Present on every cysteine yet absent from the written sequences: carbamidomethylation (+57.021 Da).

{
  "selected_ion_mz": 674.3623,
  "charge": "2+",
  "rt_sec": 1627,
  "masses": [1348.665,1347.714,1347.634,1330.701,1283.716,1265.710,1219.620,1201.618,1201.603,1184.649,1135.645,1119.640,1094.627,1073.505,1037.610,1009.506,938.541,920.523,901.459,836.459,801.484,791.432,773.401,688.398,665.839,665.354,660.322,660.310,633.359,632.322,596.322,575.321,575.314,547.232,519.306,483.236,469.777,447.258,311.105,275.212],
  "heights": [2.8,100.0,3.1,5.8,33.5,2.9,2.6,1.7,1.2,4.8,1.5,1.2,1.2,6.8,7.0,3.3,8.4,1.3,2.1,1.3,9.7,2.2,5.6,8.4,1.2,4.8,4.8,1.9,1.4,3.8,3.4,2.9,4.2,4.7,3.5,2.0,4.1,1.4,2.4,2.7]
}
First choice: YM(ox)VHIIQGDKK - 99%
Formula: C60H98N16O17S
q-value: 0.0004
Protein match: T9SS C-terminal target domain-containing protein (D1632_13800, A0A3M7L7E8)
Residues: 414-424
Precursor neutral mass: 1346.710 Da
Marked peaks: 1347.714 [p], 801.484 [y7], 938.541 [y8], 688.398 [y6], 1037.610 [y9], 1073.505 [b9], 773.401 [b6], 660.322 [b5], 665.354 [p-H2O 2+], 1184.649 [y10], 547.232 [b4], 575.314 [y5], 469.777 [y8 2+], 632.322 [a5], 519.306 [y9 2+], 596.322 [b5-CH4SO], 1009.506 [b9-CH4SO], 275.212 [y2], 311.105 [b2], 901.459 [b7], 483.236 [b4-CH4SO], 447.258 [y4], 920.523 [y8-H2O], 665.839 [p-NH3 2+], 1201.603 [b10]

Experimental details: The sample was obtained from Chryseobacterium nematophagum. Peptides were generated by digestion with trypsin. Measurements were performed with timsTOF HT as the instrument.